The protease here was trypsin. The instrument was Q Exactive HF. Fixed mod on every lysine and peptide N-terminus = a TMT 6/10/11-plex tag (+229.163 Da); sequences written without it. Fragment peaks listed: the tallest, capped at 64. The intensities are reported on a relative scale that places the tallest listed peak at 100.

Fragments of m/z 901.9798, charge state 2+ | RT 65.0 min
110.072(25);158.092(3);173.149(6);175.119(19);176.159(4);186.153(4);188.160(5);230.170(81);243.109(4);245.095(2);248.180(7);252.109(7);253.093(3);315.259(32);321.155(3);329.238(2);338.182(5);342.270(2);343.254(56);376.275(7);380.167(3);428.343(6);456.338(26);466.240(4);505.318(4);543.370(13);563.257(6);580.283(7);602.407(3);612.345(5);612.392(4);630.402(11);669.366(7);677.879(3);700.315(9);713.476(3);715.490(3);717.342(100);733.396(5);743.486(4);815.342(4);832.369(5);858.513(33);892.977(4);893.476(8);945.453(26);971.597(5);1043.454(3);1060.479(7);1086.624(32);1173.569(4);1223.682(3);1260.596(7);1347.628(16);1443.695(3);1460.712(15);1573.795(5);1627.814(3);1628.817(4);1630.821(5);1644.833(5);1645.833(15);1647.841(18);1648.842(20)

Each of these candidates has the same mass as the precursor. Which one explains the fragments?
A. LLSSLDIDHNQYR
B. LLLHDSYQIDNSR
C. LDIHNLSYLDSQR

Selected: A, LLSSLDIDHNQYR.

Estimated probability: 99%
Peak annotations: 175.119 [y1], 338.182 [y2], 466.240 [y3], 580.283 [y4], 717.342 [y5], 832.369 [y6], 945.453 [y7], 1060.479 [y8], 1173.569 [y9], 1260.596 [y10], 1347.628 [y11], 1460.712 [y12], 343.254 [b1], 456.338 [b2], 543.370 [b3], 630.402 [b4], 743.486 [b5], 858.513 [b6], 971.597 [b7], 1086.624 [b8], 1223.682 [b9], 612.345 [b9^2+], 669.366 [b10^2+], 733.396 [b11^2+], 158.092 [y1-NH3], 321.155 [y2-NH3], 563.257 [y4-NH3], 700.315 [y5-NH3], 815.342 [y6-NH3], 1043.454 [y8-NH3], 1443.695 [y12-NH3], 612.392 [b4-H2O], 315.259 [a1], 428.343 [a2], 602.407 [a4], 715.490 [a5], 892.977 [prec-H2O^2+], 893.476 [prec-NH3^2+], 243.109 [NQ internal], 252.109 [HN internal], 253.093 [DH internal], 380.167 [HNQ internal], 110.072 [immonium H], 230.170 [tag ion]